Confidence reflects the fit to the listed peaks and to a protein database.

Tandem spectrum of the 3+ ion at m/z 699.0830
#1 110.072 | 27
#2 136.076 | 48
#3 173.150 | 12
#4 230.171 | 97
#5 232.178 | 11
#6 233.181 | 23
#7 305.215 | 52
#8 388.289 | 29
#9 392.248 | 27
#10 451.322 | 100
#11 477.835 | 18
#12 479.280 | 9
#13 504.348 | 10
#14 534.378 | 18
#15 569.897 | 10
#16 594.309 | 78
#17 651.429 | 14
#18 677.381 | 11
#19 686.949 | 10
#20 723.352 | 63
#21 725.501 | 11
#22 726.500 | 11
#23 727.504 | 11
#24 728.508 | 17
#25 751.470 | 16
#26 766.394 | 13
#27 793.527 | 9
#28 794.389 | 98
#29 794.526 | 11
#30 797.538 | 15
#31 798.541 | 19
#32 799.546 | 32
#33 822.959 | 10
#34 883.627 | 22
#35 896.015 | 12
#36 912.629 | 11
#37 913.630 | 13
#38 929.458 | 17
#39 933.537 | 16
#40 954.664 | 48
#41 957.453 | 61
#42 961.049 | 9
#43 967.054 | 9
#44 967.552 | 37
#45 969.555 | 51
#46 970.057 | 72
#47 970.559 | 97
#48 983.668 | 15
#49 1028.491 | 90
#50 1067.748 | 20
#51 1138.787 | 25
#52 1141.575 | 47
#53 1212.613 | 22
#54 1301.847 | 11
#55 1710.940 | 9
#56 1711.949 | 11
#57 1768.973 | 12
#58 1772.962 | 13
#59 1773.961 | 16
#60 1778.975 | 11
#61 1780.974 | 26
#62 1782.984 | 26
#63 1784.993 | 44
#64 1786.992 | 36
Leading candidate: [TMTpro]-SSDEAYAIAK[TMTpro]K[TMTpro] 0.99
Formula: C75[13C]21H158N16[15N]6O28 | Calculated monoisotopic mass: 2094.2143 Da | Precursor error: +6.2 ppm | Intensity explained: 52% | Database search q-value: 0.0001 | Protein match: Succinate--CoA ligase [ADP-forming] subunit beta, mitochondrial (Sucla2, Q9Z2I9) | Residues: 79-89 | Protein's organism: Mus musculus | Measured neutral mass: 2094.227 Da | Residues whose order the peaks leave open: none
Fragment assignments:
451.32: y1 +K[TMTpro]
883.63: y2 +K[TMTpro]
954.66: y3 +A
477.84: y3^2
1067.75: y4 +I
534.38: y4^2
1138.79: y5 +A
569.90: y5^2
1301.85: y6 +Y
651.43: y6^2
686.95: y7^2 +A
751.47: y8^2 +E
392.25: b1 +[TMTpro]-S
479.28: b2 +S
594.31: b3 +D
723.35: b4 +E
794.39: b5 +A
957.45: b6 +Y
1028.49: b7 +A
1141.58: b8 +I
1212.61: b9 +A
822.96: b10^2 +K[TMTpro]
766.39: a5
929.46: a6
504.35: int(AK[TMTpro])
136.08: Y immonium
305.22: whole tag

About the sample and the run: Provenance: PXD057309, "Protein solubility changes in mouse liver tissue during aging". Origin (species): Mus musculus. Experimental condition: run type: fraction series; material: liver; fraction: 48. Digestion: trypsin. MS/MS on Orbitrap Exploris 480, fragmentation by HCD.